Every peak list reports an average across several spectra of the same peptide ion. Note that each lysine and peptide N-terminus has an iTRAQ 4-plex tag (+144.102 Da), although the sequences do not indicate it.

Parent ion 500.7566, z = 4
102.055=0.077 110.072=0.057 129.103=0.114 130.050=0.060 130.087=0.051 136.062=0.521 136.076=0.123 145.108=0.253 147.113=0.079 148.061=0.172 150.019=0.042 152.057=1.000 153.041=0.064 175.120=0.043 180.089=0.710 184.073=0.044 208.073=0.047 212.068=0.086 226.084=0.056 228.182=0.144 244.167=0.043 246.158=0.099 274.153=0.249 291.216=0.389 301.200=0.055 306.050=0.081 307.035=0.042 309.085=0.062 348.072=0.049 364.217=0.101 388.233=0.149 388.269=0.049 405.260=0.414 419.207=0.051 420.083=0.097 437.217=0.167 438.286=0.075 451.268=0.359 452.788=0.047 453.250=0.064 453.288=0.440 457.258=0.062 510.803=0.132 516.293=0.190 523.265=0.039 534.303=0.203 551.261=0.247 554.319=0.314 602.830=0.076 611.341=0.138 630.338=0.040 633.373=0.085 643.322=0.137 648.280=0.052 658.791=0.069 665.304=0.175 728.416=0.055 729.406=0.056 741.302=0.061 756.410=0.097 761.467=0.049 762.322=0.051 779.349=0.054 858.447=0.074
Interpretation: EYNNNNSDKVENK (0.99)
PTMs: only the fixed ones | Monoisotopic mass: 1998.9972 Da | Backbone bonds with an ion: 12 of 12 | Order taken from the database: none
Labelled peaks:
453.288 → y5 2+
405.260 → y2
291.216 → y1
554.319 → y7 2+
145.108 → intact tag
274.153 → b1
551.261 → b3
534.303 → y3
516.293 → y3-H2O
665.304 → b4
437.217 → b2
388.233 → y2-NH3
611.341 → y8 2+
510.803 → y6 2+
136.076 → Y immonium
246.158 → a1
633.373 → y4
102.055 → E immonium
602.830 → y8-NH3 2+
779.349 → b5
648.280 → b4-NH3
762.322 → b5-NH3
419.207 → b2-H2O
523.265 → a3

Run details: The sample was prepared from Plasmodium falciparum. Spectra were acquired by HCD fragmentation.